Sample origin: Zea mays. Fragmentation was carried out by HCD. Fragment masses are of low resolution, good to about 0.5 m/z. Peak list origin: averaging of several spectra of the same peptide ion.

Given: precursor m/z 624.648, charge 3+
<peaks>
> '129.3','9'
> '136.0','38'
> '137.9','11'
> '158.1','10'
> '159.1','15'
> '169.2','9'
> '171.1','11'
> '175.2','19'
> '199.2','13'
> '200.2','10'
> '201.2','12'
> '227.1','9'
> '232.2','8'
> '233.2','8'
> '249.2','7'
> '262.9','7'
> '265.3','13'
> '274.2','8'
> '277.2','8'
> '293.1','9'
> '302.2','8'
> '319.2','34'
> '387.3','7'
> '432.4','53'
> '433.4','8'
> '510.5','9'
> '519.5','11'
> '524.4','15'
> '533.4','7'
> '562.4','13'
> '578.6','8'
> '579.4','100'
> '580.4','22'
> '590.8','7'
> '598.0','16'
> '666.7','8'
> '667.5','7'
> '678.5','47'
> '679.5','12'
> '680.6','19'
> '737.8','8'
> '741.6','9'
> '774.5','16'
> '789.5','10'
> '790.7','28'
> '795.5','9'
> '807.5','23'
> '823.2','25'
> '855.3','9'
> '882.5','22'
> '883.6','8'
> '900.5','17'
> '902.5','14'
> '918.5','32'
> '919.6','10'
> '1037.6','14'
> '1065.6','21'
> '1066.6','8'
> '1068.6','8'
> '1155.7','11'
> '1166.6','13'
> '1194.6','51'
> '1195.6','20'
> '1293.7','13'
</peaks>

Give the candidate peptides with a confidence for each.
* YELRPDGSFEVFLSGR (0.99)

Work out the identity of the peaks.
{"175.2": "y1", "232.2": "y2", "319.2": "y3", "432.4": "y4", "579.4": "y5", "678.5": "y6", "807.5": "y7", "790.7": "y14++", "855.3": "y15++", "293.1": "b2", "562.4": "b4", "774.5": "b6", "918.5": "b8", "1065.6": "b9", "533.4": "b9++", "1194.6": "b10", "598.0": "b10++", "1293.7": "b11", "158.1": "y1-NH3", "302.2": "y3-NH3", "789.5": "y7-H2O", "900.5": "b8-H2O", "524.4": "b9-H2O++", "265.3": "a2", "136.0": "imm Y", "433.4": "y4 iso1", "580.4": "y5 iso1", "679.5": "y6 iso1", "919.6": "b8 iso1", "1066.6": "b9 iso1", "1195.6": "b10 iso1"}

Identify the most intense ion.
The ion observed at m/z 579.4 is y5. It represents the last 5 residues (FLSGR), charge 1+.

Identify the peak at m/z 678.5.
Ion y6 is the peak at m/z 678.5: the last 6 residues (VFLSGR), charge 1+.

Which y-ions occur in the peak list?
y1, y2, y3, y4, y5, y6, y7, y14 and y15.

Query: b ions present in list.
b2, b4, b6, b8, b9, b10 and b11.